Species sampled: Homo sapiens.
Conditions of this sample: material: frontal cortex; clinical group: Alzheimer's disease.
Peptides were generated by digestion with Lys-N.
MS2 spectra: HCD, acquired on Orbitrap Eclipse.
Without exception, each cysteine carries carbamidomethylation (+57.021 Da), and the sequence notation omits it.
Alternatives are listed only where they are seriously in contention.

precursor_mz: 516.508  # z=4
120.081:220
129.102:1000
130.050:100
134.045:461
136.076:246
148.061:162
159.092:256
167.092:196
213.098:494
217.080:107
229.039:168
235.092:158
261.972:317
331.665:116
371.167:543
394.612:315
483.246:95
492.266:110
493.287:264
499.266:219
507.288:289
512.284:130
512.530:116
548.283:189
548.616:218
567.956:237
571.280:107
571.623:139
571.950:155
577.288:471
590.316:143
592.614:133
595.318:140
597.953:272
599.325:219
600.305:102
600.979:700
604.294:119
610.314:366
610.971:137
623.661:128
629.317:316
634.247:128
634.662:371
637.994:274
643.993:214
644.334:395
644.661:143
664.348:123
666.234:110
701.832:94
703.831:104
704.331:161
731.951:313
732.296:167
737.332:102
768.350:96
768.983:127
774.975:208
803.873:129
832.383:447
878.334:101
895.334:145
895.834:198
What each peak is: 134.045 (y1 +D), 235.092 (y2 +T), 577.288 (y5 +RSV), 737.332 (y6 +C), 507.288 (b8 2+), 599.325 (b10 2+ +PS), 548.283 (b13 3+ +ECR), 610.314 (b15 3+ +SV), 643.993 (b16 3+ +T), 217.080 (y2-H2O), 590.316 (b10-H2O 2+), 159.092 (imm W), 548.616 (b13 3+ M+1)
First choice: KWRRSEGLPSECRSVTD
Confidence in the match: 90%
Lower-ranked matches: n/a
Explained intensity: 22% | Backbone bonds with an ion: 7 of 16 | Organism: Homo sapiens | Neutral mass: 2062.003 Da